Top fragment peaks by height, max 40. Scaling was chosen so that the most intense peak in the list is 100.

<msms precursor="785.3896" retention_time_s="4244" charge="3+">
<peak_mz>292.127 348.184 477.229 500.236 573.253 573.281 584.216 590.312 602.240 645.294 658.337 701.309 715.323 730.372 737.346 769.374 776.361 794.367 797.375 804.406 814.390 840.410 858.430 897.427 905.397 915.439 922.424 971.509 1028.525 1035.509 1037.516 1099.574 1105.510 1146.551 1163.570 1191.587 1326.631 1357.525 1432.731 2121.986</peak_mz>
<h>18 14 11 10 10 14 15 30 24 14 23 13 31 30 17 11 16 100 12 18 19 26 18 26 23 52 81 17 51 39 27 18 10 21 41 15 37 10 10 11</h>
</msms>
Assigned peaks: 348.184 is y3 +SNK, 477.229 is y4 +E, 590.312 is y5 +L, 737.346 is y6 +M(+15.99), 794.367 is y7 +G, 922.424 is y8 +Q, 1035.509 is y9 +L, 1163.570 is y10 +Q, 1326.631 is y11 +Y, 658.337 is b6, 915.439 is b8 +EQ, 1028.525 is b9 +I, 1191.587 is b10 +Y, 1432.731 is b12 +QL, 573.281 is y5-NH3, 730.372 is y7-CH4SO, 776.361 is y7-H2O, 858.430 is y8-CH4SO, 905.397 is y8-NH3, 971.509 is y9-CH4SO, 1099.574 is y10-CH4SO, 1146.551 is y10-NH3, 2121.986 is y18-H2O, 769.374 is b7-H2O, 897.427 is b8-H2O, 292.127 is YQ internal, 500.236 is EEQI internal
Proposed peptide: TIVSQEEQIYQLQGM(+15.99)LESNK
Probability: 0.99
PTMs: oxidation on M15; Theoretical neutral mass: 2353.1471 Da; Share of listed intensity explained: 77%; Bonds covered: 11 of 19; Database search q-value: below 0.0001; Source protein: Fibrinogen gamma chain (LOC110534419, A0A060XUK2); Stretches of unproven order: T1-E6, E7-Q8, S18-K20

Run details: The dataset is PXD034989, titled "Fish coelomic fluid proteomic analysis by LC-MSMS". Digest: trypsin. Acquisition instrument: timsTOF Pro.